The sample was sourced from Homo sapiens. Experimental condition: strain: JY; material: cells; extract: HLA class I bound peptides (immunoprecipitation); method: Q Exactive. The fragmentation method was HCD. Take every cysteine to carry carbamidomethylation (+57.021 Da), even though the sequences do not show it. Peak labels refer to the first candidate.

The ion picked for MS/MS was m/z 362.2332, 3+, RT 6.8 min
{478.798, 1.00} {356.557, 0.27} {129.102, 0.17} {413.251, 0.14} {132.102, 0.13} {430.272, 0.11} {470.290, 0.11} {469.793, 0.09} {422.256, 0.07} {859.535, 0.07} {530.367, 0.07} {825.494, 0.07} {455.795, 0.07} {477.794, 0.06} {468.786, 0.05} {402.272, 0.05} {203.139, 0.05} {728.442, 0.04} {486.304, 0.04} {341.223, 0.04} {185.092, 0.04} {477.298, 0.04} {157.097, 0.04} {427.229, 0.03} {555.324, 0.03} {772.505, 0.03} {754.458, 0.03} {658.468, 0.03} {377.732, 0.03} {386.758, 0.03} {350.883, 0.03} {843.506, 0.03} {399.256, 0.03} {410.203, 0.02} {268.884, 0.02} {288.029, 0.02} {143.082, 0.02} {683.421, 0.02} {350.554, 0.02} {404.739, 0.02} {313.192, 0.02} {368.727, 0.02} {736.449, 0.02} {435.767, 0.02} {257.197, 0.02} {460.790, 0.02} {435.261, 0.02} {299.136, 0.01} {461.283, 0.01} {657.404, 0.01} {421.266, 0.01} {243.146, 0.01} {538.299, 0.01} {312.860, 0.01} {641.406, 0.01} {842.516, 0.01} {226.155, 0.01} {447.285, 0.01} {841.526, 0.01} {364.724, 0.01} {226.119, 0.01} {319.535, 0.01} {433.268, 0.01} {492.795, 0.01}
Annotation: {"132.102": "y1", "143.082": "internal AA", "157.097": "b3++", "185.092": "internal PS", "203.139": "y2", "226.155": "b2", "243.146": "internal NK", "257.197": "internal KK", "299.136": "internal PSN", "319.535": "y9+++", "356.557": "prec-NH3+++", "386.758": "y7++", "402.272": "y4", "410.203": "b4-NH3", "421.266": "y8-H2O++", "427.229": "b4", "430.272": "y8++", "433.268": "b8-NH3++", "468.786": "b9-NH3++", "469.793": "y9-H2O++", "470.290": "y9-NH3++", "477.298": "b9++", "478.798": "y9++", "530.367": "y5", "538.299": "b5-NH3", "555.324": "b5", "658.468": "y6", "683.421": "b6", "772.505": "y7", "841.526": "y8-H2O", "842.516": "y8-NH3", "859.535": "y8"}
Leading candidate: KPSNKKKAAL (prob. 0.98)
Elemental formula: C48H89N15O13
Monoisotopic mass: 1083.6764 Da
Share of listed intensity explained: 69%
Source protein: BRCA2 and CDKN1A-interacting protein (BCCIP, Q9P287)
Precursor neutral mass: 1083.678 Da
Residues whose order the peaks leave open: K7-A8